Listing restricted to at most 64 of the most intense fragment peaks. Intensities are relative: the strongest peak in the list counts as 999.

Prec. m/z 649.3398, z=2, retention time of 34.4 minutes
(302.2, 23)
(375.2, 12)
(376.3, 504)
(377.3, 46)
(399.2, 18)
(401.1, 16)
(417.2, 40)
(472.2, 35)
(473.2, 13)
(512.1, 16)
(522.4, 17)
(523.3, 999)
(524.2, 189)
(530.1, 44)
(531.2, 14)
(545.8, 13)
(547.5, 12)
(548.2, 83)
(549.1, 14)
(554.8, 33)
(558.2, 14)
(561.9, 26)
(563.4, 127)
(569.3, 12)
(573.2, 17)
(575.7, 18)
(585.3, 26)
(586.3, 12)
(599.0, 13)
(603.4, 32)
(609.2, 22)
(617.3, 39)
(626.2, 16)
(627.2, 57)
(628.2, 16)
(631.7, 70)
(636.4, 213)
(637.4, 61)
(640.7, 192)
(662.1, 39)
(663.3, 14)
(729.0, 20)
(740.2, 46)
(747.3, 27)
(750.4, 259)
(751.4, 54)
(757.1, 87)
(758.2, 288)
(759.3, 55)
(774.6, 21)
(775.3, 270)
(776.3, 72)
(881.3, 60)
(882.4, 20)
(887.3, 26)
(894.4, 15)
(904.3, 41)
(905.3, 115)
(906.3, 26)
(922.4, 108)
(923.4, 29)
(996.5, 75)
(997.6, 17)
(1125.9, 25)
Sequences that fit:
* TAEDMNLFK[+229.1629], 0.99
Modifications: a TMT 6/10/11-plex tag on K9; Chemical formula: C54[13C]4H93N12[15N]O18S; Intensity explained: 78%; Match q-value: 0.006; From protein: Acyl-CoA 6-desaturase (FADS2, O95864); Residues: 119-127; Precursor neutral mass: 1296.665 Da
Peak assignments:
(302.2, 23) [b3]
(375.2, 12) [?]
(376.3, 504) [y1]
(377.3, 46) [y1 M+1]
(399.2, 18) [?]
(401.1, 16) [?]
(417.2, 40) [b4]
(472.2, 35) [?]
(473.2, 13) [?]
(512.1, 16) [?]
(522.4, 17) [?]
(523.3, 999) [y2]
(524.2, 189) [y2 M+1]
(530.1, 44) [b5-H2O]
(531.2, 14) [b5-H2O M+1]
(545.8, 13) [?]
(547.5, 12) [?]
(548.2, 83) [b5]
(549.1, 14) [b5 M+1]
(554.8, 33) [?]
(558.2, 14) [?]
(561.9, 26) [?]
(563.4, 127) [y7++]
(569.3, 12) [?]
(573.2, 17) [?]
(575.7, 18) [?]
(585.3, 26) [?]
(586.3, 12) [?]
(599.0, 13) [?]
(603.4, 32) [?]
(609.2, 22) [?]
(617.3, 39) [?]
(626.2, 16) [?]
(627.2, 57) [?]
(628.2, 16) [?]
(631.7, 70) [?]
(636.4, 213) [y3]
(637.4, 61) [y3 M+1]
(640.7, 192) [?]
(662.1, 39) [b6]
(663.3, 14) [?]
(729.0, 20) [?]
(740.2, 46) [?]
(747.3, 27) [a7]
(750.4, 259) [y4]
(751.4, 54) [y4 M+1]
(757.1, 87) [?]
(758.2, 288) [b7-NH3]
(759.3, 55) [b7-NH3 M+1]
(774.6, 21) [?]
(775.3, 270) [b7]
(776.3, 72) [b7 M+1]
(881.3, 60) [?]
(882.4, 20) [?]
(887.3, 26) [?]
(894.4, 15) [?]
(904.3, 41) [b8-H2O]
(905.3, 115) [b8-NH3]
(906.3, 26) [b8-NH3 M+1]
(922.4, 108) [b8]
(923.4, 29) [b8 M+1]
(996.5, 75) [y6]
(997.6, 17) [y6 M+1]
(1125.9, 25) [?]

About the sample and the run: The biological source of the sample is Homo sapiens. Recorded for this sample: material: cells (streptavidin-enriched proximity-labeled proteins); genotype: doxycycline-inducible AT1R-APEX overexpression; extract: biotin-streptavidin enrichment; method: TMT multiplexed labeling, Orbitrap. Protein digestion was performed with trypsin. Fragmentation method: CID. MS2 resolution: low (0.5 m/z tolerance).